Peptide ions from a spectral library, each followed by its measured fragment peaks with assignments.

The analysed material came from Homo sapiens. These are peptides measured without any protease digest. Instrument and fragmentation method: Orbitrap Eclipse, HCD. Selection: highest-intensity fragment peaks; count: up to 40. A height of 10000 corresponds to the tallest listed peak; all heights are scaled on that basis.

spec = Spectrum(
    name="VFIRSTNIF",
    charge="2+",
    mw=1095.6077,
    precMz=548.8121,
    peak_list={102.055: 451, 120.081: (5591, "imm(F)"), 129.102: 4060, 132.102: 883, 136.076: 2430, 140.118: 833, 166.086: (3167, "y_1"), 197.128: 509, 200.139: 498, 201.123: 479, 203.103: 640, 215.139: 561, 219.149: (2098, "a_2"), 233.165: 563, 243.134: 441, 244.213: 958, 246.124: 620, 247.108: 690, 247.144: (841, "b_2"), 269.161: 593, 438.722: 706, 452.275: 460, 530.208: 1208, 539.788: 1824, 572.316: 659, 682.388: 648, 692.374: 991, 704.407: (663, "b_6"), 719.383: (771, "y_6-H2O"), 737.395: (476, "y_6"), 753.427: 873, 774.430: 461, 790.457: (948, "a_7"), 805.458: 1357, 818.453: (10000, "b_7"), 833.459: (562, "y_7-NH3"), 850.478: (1519, "y_7"), 877.423: 911, 903.542: (3076, "a_8"), 931.536: (1580, "b_8")}
)
Confidence in the match: confident, 99%

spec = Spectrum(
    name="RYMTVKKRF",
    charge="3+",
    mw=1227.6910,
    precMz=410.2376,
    peak_list={110.071: 2444, 112.087: (953, "imm(R-NH3)"), 115.087: 779, 120.081: (1901, "imm(F)"), 129.102: 10000, 136.076: (1000, "imm(Y)"), 140.118: 1567, 141.102: 1003, 157.097: 2057, 169.097: 862, 181.580: 1024, 185.092: 1202, 187.108: 1953, 253.631: 1016, 267.629: (811, "b_4-H2O 2+"), 278.948: 869, 284.160: 906, 303.215: 1254, 304.686: 1647, 320.173: (1857, "b_2"), 322.189: (1019, "y_2"), 339.203: 842, 360.201: 1025, 361.216: 2388, 363.215: 1133, 366.206: 1692, 423.219: (832, "a_3"), 431.310: 2231, 450.284: (4858, "y_3"), 451.214: (2529, "b_3"), 454.279: 1819, 508.236: 834, 508.302: 1271, 524.266: (1342, "a_4"), 534.251: (1840, "b_4-H2O"), 552.262: (3430, "b_4"), 591.338: 2152, 623.336: 2537, 634.354: 4858, 677.449: (908, "y_5")}
)
Confidence in the match: confident, 99%

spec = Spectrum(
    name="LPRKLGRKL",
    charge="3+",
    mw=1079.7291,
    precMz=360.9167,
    peak_list={110.071: 149, 129.102: 580, 140.118: 148, 185.103: 170, 195.113: 175, 237.135: 231, 254.161: (463, "int PR"), 260.197: (171, "y_2"), 285.528: 170, 290.719: 152, 323.223: (622, "y_8 3+"), 325.176: 132, 333.724: 179, 343.016: 235, 352.707: 177, 354.735: 378, 363.741: 870, 366.705: 354, 382.257: (249, "int PRK"), 402.242: 565, 410.270: 574, 416.240: 188, 418.783: 1204, 419.279: 952, 427.291: (241, "y_7-NH3 2+"), 427.789: 2769, 435.804: (340, "y_7 2+"), 456.731: 159, 467.306: 312, 473.320: (703, "y_4"), 475.326: (174, "b_8 2+"), 475.818: (1731, "y_8-NH3 2+"), 477.797: 131, 484.331: (10000, "y_8 2+"), 495.341: (187, "b_4"), 586.405: (405, "y_5"), 666.442: 143, 691.437: 134, 714.499: (814, "y_6"), 853.573: (130, "y_7-NH3")}
)
Confidence in the match: confident, 99%